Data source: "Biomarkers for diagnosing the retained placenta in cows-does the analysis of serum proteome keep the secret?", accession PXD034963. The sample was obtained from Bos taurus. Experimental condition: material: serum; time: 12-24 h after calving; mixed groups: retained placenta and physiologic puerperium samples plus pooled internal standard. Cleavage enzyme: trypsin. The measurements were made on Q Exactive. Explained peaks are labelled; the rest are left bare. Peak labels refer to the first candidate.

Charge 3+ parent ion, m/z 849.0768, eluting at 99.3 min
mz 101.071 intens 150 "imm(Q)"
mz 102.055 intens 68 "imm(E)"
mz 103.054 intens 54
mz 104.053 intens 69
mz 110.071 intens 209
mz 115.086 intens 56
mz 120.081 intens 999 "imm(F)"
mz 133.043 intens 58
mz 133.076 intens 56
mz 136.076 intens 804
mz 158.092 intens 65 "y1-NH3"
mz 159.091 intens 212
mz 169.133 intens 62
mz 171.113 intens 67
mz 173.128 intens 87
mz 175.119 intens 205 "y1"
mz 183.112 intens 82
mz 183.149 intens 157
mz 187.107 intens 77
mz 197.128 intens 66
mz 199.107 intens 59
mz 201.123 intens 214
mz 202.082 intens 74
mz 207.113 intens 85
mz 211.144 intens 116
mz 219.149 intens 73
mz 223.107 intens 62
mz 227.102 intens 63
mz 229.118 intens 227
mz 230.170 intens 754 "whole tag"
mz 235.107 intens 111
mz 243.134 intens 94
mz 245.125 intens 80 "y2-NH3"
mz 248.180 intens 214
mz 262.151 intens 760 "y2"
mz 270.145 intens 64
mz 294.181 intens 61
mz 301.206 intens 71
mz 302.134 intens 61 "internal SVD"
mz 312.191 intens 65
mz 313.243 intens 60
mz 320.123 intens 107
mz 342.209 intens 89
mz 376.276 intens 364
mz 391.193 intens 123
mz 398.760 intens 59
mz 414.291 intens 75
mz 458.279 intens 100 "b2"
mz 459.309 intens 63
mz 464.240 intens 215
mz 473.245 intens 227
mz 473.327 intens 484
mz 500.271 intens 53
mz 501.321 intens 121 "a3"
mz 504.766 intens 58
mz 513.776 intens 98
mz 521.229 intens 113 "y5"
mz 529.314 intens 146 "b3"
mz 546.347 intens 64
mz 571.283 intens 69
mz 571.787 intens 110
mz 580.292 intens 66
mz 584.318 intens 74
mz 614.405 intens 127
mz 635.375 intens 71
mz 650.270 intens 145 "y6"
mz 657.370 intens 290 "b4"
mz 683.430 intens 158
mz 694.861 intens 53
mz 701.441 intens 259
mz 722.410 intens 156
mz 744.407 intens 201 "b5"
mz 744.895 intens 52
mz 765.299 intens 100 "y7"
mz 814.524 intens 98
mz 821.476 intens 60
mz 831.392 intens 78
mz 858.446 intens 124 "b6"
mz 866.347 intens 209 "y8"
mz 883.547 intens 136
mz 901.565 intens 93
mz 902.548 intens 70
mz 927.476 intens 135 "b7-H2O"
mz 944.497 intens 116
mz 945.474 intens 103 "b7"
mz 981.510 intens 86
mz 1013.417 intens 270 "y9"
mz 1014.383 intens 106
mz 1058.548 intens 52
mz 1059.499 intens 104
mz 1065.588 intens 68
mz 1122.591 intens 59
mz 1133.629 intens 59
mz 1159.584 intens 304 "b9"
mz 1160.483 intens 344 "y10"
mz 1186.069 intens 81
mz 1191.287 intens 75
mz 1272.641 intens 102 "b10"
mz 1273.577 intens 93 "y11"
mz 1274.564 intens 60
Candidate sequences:
1. [TMT6plex]-IDAQSNSVDLLFFTDESGDSR	0.99
Modifications: a TMT 6/10/11-plex tag on the N-terminus | Monoisotopic mass: 2544.2183 Da | Share of listed intensity explained: 42% | Backbone bonds with an ion: 16 of 20 | Precursor neutral mass: 2544.209 Da | Residues whose order the peaks leave open: I1-D2, V8-D9, S17-D19